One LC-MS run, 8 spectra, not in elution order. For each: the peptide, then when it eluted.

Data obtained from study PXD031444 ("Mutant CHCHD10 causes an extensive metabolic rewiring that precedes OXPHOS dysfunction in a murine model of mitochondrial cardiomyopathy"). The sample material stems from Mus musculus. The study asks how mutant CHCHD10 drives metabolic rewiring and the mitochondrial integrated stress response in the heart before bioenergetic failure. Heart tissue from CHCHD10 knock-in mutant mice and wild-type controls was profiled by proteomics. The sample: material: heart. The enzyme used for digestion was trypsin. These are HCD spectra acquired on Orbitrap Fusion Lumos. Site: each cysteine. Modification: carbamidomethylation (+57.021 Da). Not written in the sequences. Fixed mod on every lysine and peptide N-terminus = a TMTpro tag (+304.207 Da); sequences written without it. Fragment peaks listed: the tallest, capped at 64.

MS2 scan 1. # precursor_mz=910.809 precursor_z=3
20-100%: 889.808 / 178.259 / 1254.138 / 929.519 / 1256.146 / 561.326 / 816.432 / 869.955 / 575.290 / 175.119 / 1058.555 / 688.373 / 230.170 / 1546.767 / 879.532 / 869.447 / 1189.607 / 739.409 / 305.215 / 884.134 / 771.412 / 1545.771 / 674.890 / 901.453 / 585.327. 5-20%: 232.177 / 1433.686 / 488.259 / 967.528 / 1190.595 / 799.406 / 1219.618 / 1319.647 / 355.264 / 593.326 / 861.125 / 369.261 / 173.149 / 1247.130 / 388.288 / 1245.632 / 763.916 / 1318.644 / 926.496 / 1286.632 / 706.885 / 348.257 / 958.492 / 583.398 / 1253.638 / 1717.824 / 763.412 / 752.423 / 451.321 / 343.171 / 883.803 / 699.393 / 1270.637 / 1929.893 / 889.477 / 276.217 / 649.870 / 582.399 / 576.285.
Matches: {"KM[Oxidation]EGDLNEMEIQLSQANR": "high"}
Ion assignments:
175.119 → y1
488.259 → y4
575.290 → y5
688.373 → y6
816.432 → y7
929.519 → y8
1058.555 → y9
1189.607 → y10
1318.644 → y11
1545.771 → y13
1717.824 → y15
369.261 → b1(2+)
593.326 → b5(2+)
649.870 → b6(2+)
706.885 → b7(2+)
771.412 → b8(2+)
901.453 → b10(2+)
343.171 → y3-NH3
799.406 → y7-NH3
1929.893 → y17-CH4SO
889.477 → parent-CH4SO(3+)
305.215 → tag ion
1319.647 → y11 13C
1546.767 → y13 13C
RT: 58.9 min

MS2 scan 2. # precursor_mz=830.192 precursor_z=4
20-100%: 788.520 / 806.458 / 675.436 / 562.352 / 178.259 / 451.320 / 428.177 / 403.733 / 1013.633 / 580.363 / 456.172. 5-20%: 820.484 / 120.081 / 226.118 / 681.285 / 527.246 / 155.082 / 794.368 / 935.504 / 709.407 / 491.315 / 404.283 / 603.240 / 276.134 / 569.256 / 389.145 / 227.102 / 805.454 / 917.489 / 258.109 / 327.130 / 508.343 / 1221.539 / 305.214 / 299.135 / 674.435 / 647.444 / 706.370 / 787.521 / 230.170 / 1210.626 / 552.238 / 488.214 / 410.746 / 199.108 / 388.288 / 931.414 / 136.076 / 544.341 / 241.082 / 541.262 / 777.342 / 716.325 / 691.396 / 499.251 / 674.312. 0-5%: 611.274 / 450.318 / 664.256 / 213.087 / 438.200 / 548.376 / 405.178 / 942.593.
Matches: {"VSAILPGAPDNELPSNEVFQEPEEK": "high"}
Ion assignments:
451.320 → y1
580.363 → y2
709.407 → y3
806.458 → y4
403.733 → y4(2+)
935.504 → y5
1210.626 → y7
404.283 → b1
491.315 → b2
562.352 → b3
675.436 → b4
788.520 → b5
942.593 → b7
1013.633 → b8
691.396 → y3-H2O
917.489 → y5-H2O
544.341 → b3-H2O
647.444 → a4
155.082 → int. PG
199.108 → int. EP-CO
213.087 → int. PD
226.118 → int. PGA
227.102 → int. EP
258.109 → int. QE
276.134 → int. FQ
299.135 → int. PSN
327.130 → int. PDN
405.178 → int. FQE
428.177 → int. PSNE
438.200 → int. PGAPD
456.172 → int. PDNE
527.246 → int. PSNEV
552.238 → int. PGAPDN
569.256 → int. PDNEL
674.312 → int. PSNEVF
120.081 → immonium F
305.214 → tag ion
RT: 86.5 min

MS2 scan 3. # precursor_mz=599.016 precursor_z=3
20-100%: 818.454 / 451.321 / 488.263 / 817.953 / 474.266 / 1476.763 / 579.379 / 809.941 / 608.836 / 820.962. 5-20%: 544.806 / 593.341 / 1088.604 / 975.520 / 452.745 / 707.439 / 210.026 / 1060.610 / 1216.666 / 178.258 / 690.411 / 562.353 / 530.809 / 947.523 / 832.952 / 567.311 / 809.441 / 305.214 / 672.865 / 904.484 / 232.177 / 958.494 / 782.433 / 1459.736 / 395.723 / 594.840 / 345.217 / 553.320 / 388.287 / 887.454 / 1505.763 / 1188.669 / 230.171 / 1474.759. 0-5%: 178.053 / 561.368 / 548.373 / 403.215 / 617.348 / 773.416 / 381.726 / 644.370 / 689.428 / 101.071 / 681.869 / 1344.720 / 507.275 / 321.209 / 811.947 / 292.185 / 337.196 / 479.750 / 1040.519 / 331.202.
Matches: {"RAEENALQQK": "high"}
Ion assignments:
451.321 → y1
579.379 → y2
707.439 → y3
331.202 → b3(2+)
395.723 → b4(2+)
904.484 → b5
452.745 → b5(2+)
975.520 → b6
488.263 → b6(2+)
1088.604 → b7
544.806 → b7(2+)
1216.666 → b8
608.836 → b8(2+)
1344.720 → b9
672.865 → b9(2+)
561.368 → y2-H2O
562.353 → y2-NH3
689.428 → y3-H2O
690.411 → y3-NH3
644.370 → b3-NH3
773.416 → b4-NH3
887.454 → b5-NH3
958.494 → b6-NH3
479.750 → b6-NH3(2+)
947.523 → a6
1060.610 → a7
1188.669 → a8
593.341 → parent-NH3(3+)
101.071 → immonium Q
305.214 → tag ion
RT: 23.0 min

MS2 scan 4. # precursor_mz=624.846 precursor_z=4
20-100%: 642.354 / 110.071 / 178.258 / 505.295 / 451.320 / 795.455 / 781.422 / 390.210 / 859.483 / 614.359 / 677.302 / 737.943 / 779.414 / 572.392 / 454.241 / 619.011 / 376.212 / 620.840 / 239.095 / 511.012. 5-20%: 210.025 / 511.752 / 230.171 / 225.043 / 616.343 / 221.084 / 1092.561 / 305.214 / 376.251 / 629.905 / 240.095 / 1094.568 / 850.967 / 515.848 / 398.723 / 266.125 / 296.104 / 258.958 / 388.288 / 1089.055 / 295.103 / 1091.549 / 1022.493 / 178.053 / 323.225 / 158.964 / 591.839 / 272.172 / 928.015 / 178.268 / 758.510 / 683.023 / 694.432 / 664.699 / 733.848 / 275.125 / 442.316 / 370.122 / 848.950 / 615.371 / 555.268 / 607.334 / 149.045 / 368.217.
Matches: {"AEHHQDSEDLFKK": "high"}
Ion assignments:
451.320 → y1
442.316 → y2(2+)
515.848 → y3(2+)
572.392 → y4(2+)
629.905 → y5(2+)
694.432 → y6(2+)
737.943 → y7(2+)
795.455 → y8(2+)
859.483 → y9(2+)
928.015 → y10(2+)
619.011 → y10(3+)
664.699 → y11(3+)
376.251 → b1
505.295 → b2
642.354 → b3
779.414 → b4
390.210 → b4(2+)
454.241 → b5(2+)
1022.493 → b6
511.752 → b6(2+)
555.268 → b7(2+)
677.302 → b9(2+)
733.848 → b10(2+)
850.967 → y9-NH3(2+)
614.359 → a3
266.125 → int. HQ
275.125 → int. HH
110.071 → immonium H
305.214 → tag ion
RT: 33.4 min

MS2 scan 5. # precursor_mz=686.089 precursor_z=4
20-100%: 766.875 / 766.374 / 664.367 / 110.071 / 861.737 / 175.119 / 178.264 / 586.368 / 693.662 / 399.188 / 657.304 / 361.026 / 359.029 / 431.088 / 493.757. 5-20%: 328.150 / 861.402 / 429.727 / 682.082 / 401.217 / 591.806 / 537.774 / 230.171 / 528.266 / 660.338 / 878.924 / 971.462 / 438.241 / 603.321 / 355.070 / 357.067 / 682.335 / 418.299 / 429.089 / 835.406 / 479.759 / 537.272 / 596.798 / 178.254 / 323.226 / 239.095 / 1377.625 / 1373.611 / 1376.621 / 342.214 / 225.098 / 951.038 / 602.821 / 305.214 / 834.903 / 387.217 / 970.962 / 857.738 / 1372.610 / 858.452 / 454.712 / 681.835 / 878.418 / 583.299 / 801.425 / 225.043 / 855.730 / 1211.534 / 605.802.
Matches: {"LMDHGQSHPDDKDMYSTR": "high"}
Ion assignments:
175.119 → y1
657.304 → y5
602.821 → y7(2+)
660.338 → y8(2+)
766.374 → y10(2+)
834.903 → y11(2+)
878.418 → y12(2+)
970.962 → y14(2+)
418.299 → b1
664.367 → b3
801.425 → b4
401.217 → b4(2+)
858.452 → b5
429.727 → b5(2+)
493.757 → b6(2+)
537.272 → b7(2+)
605.802 → b8(2+)
528.266 → b7-H2O(2+)
596.798 → b8-H2O(2+)
681.835 → parent-NH3(4+)
110.071 → immonium H
305.214 → tag ion
603.321 → y7(2+) 13C
682.082 → parent-NH3(4+) 13C
682.335 → parent-NH3(4+) 13C2
766.875 → y10(2+) 13C
835.406 → y11(2+) 13C
878.924 → y12(2+) 13C
971.462 → y14(2+) 13C
RT: 27.9 min

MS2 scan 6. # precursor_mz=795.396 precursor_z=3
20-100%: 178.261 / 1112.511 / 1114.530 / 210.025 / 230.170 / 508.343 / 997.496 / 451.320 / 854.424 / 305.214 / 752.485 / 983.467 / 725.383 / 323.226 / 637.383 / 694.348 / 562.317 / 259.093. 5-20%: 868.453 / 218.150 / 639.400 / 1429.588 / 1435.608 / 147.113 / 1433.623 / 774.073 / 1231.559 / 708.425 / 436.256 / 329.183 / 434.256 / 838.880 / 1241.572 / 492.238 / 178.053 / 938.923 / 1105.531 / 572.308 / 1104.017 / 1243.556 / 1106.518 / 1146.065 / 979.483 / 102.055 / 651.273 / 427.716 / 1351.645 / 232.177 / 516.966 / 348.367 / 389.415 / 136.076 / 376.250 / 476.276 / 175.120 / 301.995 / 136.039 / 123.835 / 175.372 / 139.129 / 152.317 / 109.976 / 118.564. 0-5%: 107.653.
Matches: {"MCKDEDECAEGK": "high"}
Ion assignments:
451.320 → y1
508.343 → y2
637.383 → y3
708.425 → y4
868.453 → y5
997.496 → y6
1112.511 → y7
1241.572 → y8
436.256 → b1
572.308 → b4(2+)
694.348 → b6(2+)
838.880 → b8(2+)
938.923 → b10(2+)
979.483 → y6-H2O
102.055 → immonium E
305.214 → tag ion
RT: 28.4 min

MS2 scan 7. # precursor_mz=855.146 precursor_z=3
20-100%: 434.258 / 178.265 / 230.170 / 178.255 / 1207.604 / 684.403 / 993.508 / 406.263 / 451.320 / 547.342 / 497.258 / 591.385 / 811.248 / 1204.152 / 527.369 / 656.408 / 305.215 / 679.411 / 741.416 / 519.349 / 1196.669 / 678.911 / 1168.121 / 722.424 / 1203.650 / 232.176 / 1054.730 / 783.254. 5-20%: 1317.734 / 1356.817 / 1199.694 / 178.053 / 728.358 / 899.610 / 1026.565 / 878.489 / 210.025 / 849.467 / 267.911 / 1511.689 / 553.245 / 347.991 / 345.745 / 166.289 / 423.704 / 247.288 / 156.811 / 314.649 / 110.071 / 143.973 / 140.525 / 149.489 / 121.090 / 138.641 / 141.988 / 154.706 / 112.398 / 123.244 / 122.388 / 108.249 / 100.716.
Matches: {"EIHGHDVDGMDLGKK": "high"}
Ion assignments:
451.320 → y1
527.369 → y4(2+)
1356.817 → y7
678.911 → y7(2+)
434.258 → b1
547.342 → b2
684.403 → b3
741.416 → b4
878.489 → b5
993.508 → b6
497.258 → b6(2+)
1207.604 → b8
406.263 → a1
519.349 → a2
656.408 → a3
849.467 → parent-NH3(3+)
110.071 → immonium H
305.215 → tag ion
679.411 → y7(2+) 13C
RT: 37.9 min

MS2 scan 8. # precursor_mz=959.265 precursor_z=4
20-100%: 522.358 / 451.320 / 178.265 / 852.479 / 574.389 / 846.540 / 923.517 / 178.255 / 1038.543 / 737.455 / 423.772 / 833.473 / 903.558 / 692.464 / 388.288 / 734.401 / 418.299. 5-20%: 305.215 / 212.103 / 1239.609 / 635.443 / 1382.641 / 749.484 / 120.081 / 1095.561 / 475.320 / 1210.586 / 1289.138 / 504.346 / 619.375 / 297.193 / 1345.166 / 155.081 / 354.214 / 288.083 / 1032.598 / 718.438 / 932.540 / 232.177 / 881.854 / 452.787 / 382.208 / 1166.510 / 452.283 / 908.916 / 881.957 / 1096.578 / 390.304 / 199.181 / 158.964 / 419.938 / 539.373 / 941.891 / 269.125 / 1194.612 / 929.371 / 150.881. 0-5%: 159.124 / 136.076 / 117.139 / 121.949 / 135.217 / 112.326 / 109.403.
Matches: {"LGVYDADGDGDFDVDDAKVLLEGPGGLAK": "high"}
Ion assignments:
451.320 → y1
522.358 → y2
635.443 → y3
692.464 → y4
749.484 → y5
846.540 → y6
423.772 → y6(2+)
903.558 → y7
452.283 → y7(2+)
1032.598 → y8
418.299 → b1
475.320 → b2
574.389 → b3
737.455 → b4
852.479 → b5
923.517 → b6
1038.543 → b7
1095.561 → b8
1210.586 → b9
1382.641 → b11
504.346 → y2-H2O
390.304 → a1
155.081 → int. GP
212.103 → int. GPG
269.125 → int. GPGG
288.083 → int. DGD
619.375 → int. DAK
718.438 → int. DAKV
734.401 → int. DDAK
120.081 → immonium F
136.076 → immonium Y
305.215 → tag ion
452.787 → y7(2+) 13C
RT: 102.8 min